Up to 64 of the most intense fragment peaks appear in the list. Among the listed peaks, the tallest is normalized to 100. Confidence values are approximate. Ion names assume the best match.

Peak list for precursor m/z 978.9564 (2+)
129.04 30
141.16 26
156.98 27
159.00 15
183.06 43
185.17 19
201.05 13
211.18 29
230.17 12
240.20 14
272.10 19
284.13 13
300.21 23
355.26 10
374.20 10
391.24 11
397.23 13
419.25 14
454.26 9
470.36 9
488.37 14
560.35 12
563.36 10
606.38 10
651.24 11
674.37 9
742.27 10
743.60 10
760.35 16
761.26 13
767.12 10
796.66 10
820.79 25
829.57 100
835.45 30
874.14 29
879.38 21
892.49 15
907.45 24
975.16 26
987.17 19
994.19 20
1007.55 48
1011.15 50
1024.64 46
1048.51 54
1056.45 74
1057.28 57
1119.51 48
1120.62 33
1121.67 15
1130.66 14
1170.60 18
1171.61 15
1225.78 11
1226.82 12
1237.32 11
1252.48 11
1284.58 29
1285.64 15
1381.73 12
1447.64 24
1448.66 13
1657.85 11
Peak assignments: y(5) 563.36; y(8) +GTN 835.45; y(11) +YGD 1170.60; y(12) +N 1284.58; y(13) +Y 1447.64; y(15) +PL 1657.85; y(15) 2+ 829.57; b(2) +LW 300.21; b(3) +P 397.23; y(7)-H2O 760.35; a(2) 272.10; y(10) or b(8) 1007.55; imm(W) 159.00; y(11) isotope 1171.61; y(12) isotope 1285.64; y(13) isotope 1448.66
Best candidate: LWPLYNYGDGTNETASR - 99%
Modified residues: none
Chemical formula: C87H125N23O29
Calculated monoisotopic mass: 1955.9014 Da
Precursor error: -1.6 ppm
Intensity explained: 28%
Bond coverage: 7 of 16
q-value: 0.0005

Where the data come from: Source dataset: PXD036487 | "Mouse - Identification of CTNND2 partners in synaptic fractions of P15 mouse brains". The sample analysed here came from Mus musculus. The sample: strain: Swiss; material: brain synaptic membrane fraction; time: postnatal day 15. The digesting enzyme was trypsin. MS instrument: Orbitrap Fusion | fragmentation: HCD. Fragment masses are of low resolution, good to about 0.5 m/z.